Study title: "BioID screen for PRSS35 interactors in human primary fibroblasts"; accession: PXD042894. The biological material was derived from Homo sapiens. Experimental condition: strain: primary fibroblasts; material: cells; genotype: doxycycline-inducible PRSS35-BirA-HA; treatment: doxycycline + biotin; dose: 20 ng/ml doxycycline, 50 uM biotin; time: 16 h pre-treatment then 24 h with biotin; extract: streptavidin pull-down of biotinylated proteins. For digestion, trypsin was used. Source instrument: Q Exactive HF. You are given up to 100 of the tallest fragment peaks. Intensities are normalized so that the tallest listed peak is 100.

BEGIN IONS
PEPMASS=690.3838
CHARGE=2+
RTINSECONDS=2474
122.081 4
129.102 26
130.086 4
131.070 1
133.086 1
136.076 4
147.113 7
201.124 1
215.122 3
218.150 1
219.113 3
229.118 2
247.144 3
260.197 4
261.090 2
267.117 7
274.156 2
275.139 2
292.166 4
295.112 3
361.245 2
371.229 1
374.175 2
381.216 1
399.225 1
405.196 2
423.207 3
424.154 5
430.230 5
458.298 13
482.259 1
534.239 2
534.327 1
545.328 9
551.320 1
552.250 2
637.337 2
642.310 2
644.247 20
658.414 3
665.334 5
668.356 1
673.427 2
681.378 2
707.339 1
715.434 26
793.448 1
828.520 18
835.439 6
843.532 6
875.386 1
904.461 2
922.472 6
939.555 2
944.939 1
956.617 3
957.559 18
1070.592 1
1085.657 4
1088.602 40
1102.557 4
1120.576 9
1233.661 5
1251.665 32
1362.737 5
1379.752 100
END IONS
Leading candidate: KYMELGISPTIK
Confidence: 99%
PTMs: none; Elemental formula: C63H106N14O18S; Calculated monoisotopic mass: 1378.7530 Da; Precursor error: +0.0 ppm; Bonds covered: 11 of 11; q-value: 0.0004; Precursor neutral mass: 1378.753 Da; Residues whose order the peaks leave open: none
Peak labels:
129.102  y1-18
130.086  y1-17
136.076  immonium Y
147.113  y1
201.124  int IS
260.197  y2
261.090  int ME
267.117  int YM-28
274.156  b2-18
275.139  b2-17
292.166  b2
295.112  int YM
361.245  y3
371.229  int LGIS
374.175  int MEL
399.225  int ISPT
405.196  b3-18
423.207  b3
424.154  int YME
458.298  y4
534.239  b4-18
545.328  y5
552.250  b4
637.337  a5
658.414  y6
665.334  b5
681.378  parent-18^2
715.434  y7
828.520  y8
835.439  b7
904.461  b8-18
922.472  b8
939.555  y9-18
957.559  y9
1070.592  y10-18
1088.602  y10
1102.557  b10-18
1120.576  b10
1233.661  b11
1251.665  y11